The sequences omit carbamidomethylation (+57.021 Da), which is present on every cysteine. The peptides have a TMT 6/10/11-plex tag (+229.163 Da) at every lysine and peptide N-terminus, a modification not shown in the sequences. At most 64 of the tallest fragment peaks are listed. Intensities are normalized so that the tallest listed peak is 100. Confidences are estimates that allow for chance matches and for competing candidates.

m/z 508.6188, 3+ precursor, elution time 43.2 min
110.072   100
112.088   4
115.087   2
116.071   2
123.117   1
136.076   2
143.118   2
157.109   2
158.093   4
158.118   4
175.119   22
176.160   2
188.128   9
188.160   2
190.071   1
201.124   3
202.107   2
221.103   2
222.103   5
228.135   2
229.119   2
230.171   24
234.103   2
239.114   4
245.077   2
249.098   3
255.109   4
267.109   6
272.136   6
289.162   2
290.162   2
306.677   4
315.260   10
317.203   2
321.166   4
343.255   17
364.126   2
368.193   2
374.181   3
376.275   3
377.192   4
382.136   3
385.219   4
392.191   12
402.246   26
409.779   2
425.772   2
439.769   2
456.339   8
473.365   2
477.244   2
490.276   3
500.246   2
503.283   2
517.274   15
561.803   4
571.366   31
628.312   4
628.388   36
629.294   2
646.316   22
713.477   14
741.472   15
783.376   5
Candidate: LLDGLHEDLNR
P(correct): 70%
Other possibilities: ILDGLHEDLNR, probability 25%
Leucine and isoleucine cannot be told apart here.
Marked peaks (best match): y1 (175.119); y2 (289.162); y3 (402.246); y4 (517.274); y5 (646.316); y6 (783.376); y6^2+ (392.191); y8^2+ (477.244); b1 (343.255); b2 (456.339); b3 (571.366); b4 (628.388); b5 (741.472); b6^2+ (439.769); b8^2+ (561.803); y1-H2O (157.109); y1-NH3 (158.093); y2-NH3 (272.136); y3-NH3 (385.219); y4-NH3 (500.246); y5-NH3 (629.294); a1 (315.260); a5 (713.477); int(LD-CO) (201.124); int(LN) (228.135); int(LD) (229.119); int(HE-CO) (239.114); int(ED) (245.077); int(HE-H2O) (249.098); int(HE) (267.109); int(HED-H2O) (364.126); int(HED) (382.136); immonium H (110.072); immonium R-NH3 (112.088); tag ion (230.171)

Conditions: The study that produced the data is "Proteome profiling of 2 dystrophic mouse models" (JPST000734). Sample source (organism): Mus musculus. Experimental condition: strain: C57BL/6 background; material: tibialis anterior muscle; health: mixed: healthy and Duchenne muscular dystrophy models; time: 16 weeks of age; multiplexed genotypes: wild type, mdx, mdx52 (3 mice each); fraction: IEF fraction 45. Proteins were subjected to digestion with trypsin. Run on Q Exactive, fragmented with HCD.